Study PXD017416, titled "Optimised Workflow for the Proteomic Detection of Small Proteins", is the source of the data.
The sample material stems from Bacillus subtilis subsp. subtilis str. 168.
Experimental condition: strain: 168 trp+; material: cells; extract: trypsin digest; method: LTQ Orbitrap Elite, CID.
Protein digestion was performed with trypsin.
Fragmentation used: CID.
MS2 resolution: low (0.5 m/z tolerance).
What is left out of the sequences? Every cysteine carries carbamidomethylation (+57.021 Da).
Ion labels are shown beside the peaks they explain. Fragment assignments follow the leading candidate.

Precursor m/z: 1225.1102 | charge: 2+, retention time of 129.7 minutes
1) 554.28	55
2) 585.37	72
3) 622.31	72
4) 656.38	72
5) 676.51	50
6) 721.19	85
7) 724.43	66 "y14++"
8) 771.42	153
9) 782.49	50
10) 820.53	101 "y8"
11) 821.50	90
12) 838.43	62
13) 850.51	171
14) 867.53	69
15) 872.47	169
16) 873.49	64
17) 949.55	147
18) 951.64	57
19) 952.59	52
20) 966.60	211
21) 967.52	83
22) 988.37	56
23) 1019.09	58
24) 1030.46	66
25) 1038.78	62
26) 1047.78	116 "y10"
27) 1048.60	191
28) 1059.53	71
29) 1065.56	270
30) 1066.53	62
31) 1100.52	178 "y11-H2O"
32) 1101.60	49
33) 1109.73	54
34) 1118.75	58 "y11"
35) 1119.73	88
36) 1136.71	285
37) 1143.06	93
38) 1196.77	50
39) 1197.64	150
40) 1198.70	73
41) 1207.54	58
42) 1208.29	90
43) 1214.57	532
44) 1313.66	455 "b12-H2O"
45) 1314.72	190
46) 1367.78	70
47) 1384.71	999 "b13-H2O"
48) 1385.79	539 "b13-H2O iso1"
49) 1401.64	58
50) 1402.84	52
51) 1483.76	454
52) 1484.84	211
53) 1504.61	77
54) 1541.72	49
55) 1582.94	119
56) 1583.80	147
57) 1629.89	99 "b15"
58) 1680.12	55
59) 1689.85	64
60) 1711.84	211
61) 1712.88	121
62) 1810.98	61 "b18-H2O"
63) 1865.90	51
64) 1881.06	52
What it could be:
1. IPFVISCQGQ[Deamidated]EAAQVGAAFALDR (less likely, 15%)
2. IPFVISCQGQEAAQ[Deamidated]VGAAFALDR (less likely, 10%)
Precursor neutral mass: 2448.206 Da